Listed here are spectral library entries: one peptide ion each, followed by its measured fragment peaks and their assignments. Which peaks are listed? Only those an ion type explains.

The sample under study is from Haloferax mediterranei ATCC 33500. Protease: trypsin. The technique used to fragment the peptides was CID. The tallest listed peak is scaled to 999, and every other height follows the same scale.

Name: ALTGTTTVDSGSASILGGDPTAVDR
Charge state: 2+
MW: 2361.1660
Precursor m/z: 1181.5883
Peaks
175.119 [241] [y1+]
286.173 [188] [b3+]
290.143 [454] [y2+]
325.188 [126] [b4-H2O+]
426.229 [134] [b5-H2O+]
545.289 [132] [b6+]
628.325 [121] [b7-H2O+]
658.348 [999] [y6+]
727.385 [205] [b8-H2O+]
773.383 [126] [y7+]
830.393 [129] [y8+]
860.430 [266] [b9+]
887.416 [655] [y9+]
1000.502 [663] [y10+]
1029.988 [125] [y22-H2O++]
1038.991 [119] [y22++]
1172.582 [409] [precursor-H2O++]
1200.613 [203] [y12+]
1415.720 [111] [y15+]
1475.744 [285] [b16+]
1589.780 [111] [b18+]
1617.759 [112] [y17+]
1618.760 [125] [y17+ 13C]
How sure: 99%